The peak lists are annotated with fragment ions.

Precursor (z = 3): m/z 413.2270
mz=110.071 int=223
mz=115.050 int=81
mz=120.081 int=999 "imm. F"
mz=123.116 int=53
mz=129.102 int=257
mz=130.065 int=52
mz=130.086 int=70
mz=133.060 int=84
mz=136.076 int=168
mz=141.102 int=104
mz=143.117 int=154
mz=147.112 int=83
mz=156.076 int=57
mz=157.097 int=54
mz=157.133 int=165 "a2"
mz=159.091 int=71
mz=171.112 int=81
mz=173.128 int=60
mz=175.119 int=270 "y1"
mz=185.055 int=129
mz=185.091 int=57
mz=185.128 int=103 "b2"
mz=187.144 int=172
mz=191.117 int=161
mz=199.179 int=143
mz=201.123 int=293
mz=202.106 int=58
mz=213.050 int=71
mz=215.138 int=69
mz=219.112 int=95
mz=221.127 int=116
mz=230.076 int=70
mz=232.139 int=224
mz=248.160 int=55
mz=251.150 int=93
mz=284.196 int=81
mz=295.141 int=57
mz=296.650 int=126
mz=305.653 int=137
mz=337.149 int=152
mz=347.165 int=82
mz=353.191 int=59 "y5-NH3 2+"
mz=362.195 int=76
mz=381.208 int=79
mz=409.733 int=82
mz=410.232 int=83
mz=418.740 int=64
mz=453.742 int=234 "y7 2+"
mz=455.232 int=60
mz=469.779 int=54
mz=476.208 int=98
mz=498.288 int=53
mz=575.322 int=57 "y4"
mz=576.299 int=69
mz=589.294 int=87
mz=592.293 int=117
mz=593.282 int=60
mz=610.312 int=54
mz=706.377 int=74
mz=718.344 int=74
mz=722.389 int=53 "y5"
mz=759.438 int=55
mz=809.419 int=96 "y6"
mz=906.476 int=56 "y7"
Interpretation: LAFPSFK[+114.0429]ASR (prob. 99%)
Theoretical neutral mass: 1236.6615 Da
Matched intensity: 28%
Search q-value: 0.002
Order not shown by the fragments: L1-A2, K7-S9

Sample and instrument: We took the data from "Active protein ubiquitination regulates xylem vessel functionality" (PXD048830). The sample was obtained from Arabidopsis thaliana. Arabidopsis seedlings carrying inducible VND7-VP16-GR, vector control, and seiv6 or seiv9 suppressor mutants were treated with dexamethasone or DMSO for 6 h. Ubiquitinated peptides were enriched and profiled to see how VND7 induction changes ubiquitination and how seiv mutations disturb it. Sample details: material: seedling; treatment: dexamethasone (DEX); dose: 10 uM; time: 6 h; medium: Murashige and Skoog medium; extract: ubiquitin remnant (K-ε-GG) peptide immunoprecipitation. The protease here was trypsin. Fragmentation: HCD; instrument: Q Exactive Plus.